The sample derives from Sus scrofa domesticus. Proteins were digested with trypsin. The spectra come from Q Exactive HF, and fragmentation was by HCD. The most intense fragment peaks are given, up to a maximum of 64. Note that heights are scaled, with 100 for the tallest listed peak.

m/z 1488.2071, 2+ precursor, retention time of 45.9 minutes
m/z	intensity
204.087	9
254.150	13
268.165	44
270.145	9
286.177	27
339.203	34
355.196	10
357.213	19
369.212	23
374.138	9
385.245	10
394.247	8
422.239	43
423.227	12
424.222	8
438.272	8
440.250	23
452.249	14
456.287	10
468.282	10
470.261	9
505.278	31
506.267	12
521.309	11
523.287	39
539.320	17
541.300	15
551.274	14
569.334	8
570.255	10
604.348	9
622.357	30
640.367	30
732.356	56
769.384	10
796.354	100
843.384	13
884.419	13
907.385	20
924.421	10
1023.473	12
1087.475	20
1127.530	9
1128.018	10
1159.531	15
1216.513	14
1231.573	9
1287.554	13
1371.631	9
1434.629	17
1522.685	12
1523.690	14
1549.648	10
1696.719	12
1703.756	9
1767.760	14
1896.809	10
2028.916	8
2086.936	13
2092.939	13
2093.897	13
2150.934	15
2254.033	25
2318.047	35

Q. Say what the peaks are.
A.
254.150	internal GPV
268.165	b3-H2O
270.145	internal TPA
286.177	b3
357.213	internal SVVA
374.138	internal PEM(+15.99)
385.245	b4
422.239	internal PAGPV
423.227	y3
438.272	b5-H2O
456.287	b5
539.320	b6-H2O
570.255	y4
640.367	b7-H2O
732.356	y6-CH4SO
796.354	y6
907.385	y7-NH3
924.421	y7
1087.475	y8
1127.530	y20-CH4SO++
1159.531	y20++
1216.513	y9
1287.554	y10
1434.629	y11
1549.648	y12
1696.719	y13
1703.756	y14-CH4SO
1767.760	y14
1896.809	y15
2028.916	y17-CH4SO
2092.939	y17
2254.033	y20-CH4SO
2318.047	y20

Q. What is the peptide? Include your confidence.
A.
* VSVVATTPAGPVEAFDFAEYQPEM(+15.99)FEK (prob. 99%)

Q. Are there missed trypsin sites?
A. No, none.

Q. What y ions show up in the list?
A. y3, y4, y6, y7, y8, y9, y10, y11, y12, y13, y14, y15, y17 and y20.

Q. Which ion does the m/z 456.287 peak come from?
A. The identity of the m/z 456.287 peak is b5: the first 5 residues (VSVVA), charge 1+.

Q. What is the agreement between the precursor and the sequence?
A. The theoretical value, m/z 1488.2046, yields a relative error of +1.7 ppm.